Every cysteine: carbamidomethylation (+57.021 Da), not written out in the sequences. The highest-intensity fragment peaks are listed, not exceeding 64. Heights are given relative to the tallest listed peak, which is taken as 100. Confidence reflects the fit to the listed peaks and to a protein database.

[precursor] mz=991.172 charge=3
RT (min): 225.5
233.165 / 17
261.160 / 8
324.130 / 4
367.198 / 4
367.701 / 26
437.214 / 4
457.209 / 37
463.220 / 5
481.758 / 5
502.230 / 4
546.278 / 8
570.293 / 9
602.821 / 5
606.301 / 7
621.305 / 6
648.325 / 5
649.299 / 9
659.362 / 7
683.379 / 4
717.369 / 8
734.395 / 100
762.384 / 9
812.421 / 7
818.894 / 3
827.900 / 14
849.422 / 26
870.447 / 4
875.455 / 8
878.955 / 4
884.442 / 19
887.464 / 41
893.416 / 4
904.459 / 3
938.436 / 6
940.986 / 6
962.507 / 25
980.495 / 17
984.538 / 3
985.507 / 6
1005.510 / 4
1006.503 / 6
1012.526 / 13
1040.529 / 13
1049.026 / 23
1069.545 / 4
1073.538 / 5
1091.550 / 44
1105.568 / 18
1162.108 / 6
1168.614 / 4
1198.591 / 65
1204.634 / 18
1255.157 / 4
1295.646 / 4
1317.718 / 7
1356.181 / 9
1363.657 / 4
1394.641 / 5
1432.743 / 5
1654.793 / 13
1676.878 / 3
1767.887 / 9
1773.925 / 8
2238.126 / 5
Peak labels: y3+ +YGK 367.198; y6+ +PNR 734.395; y6++ 367.701; y7+ +D 849.422; y8+ +L 962.507; y8++ 481.758; y9+ +E 1091.550; y9++ 546.278; y10+ +I 1204.634; y10++ 602.821; y11+ +L 1317.718; y11++ 659.362; y12+ +D 1432.743; y14+ +PF 1676.878; y15+ +P 1773.925; y15++ 887.464; y17++ +GE 980.495; y18++ +H 1049.026; y19++ +L 1105.568; y20++ +I 1162.108; y21++ +W 1255.157; y23++ +SD 1356.181; y23+++ 904.459; b2+ +FL 261.160; b4+ +SD 463.220; b5+ +W 649.299; b6+ +I 762.384; b8+ +LH 1012.526; b9+ +G 1069.545; b10+ +E 1198.591; b11+ +P 1295.646; b11++ 648.325; b14+ +PFD 1654.793; b14++ 827.900; b15+ +L 1767.887; b15++ 884.442; b16++ +I 940.986; b17++ +E 1005.510; b19+ +LD 2238.126; y6-NH3+ 717.369; y9-H2O+ 1073.538; y15-NH3++ 878.955; b14-H2O++ 818.894; a2+ 233.165; a5+ 621.305; a8+ 984.538; int(HGE) 324.130; int(LHGE) 437.214; int(PPFD) 457.209; int(LSDW) 502.230; int(PPFDL) 570.293; int(PPFDLI) 683.379
Proposed peptide: FLSDWILHGEPPFDLIELDPNRYGK, probability 0.99
Formula: C140H203N33O39 | Theoretical neutral mass: 2970.4916 Da | Backbone bonds with an ion: 17 of 24 | Organism: Mus musculus

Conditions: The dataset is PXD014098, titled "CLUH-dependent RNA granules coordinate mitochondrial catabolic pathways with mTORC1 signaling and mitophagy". Source species: Mus musculus. Recorded for this sample: material: primary hepatocytes; genotype: liver-specific Cluh knockout. Protein digestion was performed with trypsin. Spectra were recorded on Q Exactive using HCD fragmentation.